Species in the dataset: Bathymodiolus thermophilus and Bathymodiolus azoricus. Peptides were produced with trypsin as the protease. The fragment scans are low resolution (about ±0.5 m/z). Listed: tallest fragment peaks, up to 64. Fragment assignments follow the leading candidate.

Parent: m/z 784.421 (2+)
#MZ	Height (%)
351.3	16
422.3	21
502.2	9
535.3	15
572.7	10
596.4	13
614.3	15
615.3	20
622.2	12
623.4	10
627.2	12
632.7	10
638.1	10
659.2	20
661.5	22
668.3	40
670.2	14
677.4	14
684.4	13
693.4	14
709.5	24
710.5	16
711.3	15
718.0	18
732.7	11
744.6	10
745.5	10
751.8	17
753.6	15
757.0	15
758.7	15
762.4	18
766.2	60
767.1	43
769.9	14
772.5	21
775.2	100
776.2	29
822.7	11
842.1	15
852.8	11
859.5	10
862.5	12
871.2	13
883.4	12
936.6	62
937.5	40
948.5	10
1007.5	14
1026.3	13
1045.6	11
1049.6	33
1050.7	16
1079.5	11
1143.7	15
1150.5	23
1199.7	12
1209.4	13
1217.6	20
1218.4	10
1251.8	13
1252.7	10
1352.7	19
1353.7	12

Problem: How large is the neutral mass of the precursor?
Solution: It is 1566.827 Da, since (m/z − 1.00728) × 2 gives that value.

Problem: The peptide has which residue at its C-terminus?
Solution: Lysine, i.e. K.

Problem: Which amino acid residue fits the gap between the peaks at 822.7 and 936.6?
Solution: The two peaks differ by 113.9; this matches asparagine (N), residue mass 114.0.

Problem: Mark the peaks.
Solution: 351.3 (y3); 422.3 (y4); 535.3 (y5); 709.5 (y7); 822.7 (y8); 936.6 (y9); 1049.6 (y10); 1150.5 (y11); 1251.8 (y12); 1352.7 (y13); 859.5 (b8); 1217.6 (b12); 502.2 (b5-17); 614.3 (b6-18); 615.3 (b6-17); 1199.7 (b12-18); 775.2 (precursor-18^2); 937.5 (y9 isotope); 1050.7 (y10 isotope); 1252.7 (y12 isotope); 1353.7 (y13 isotope)

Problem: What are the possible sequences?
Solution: TNTTTINLSSIAFGK (confident)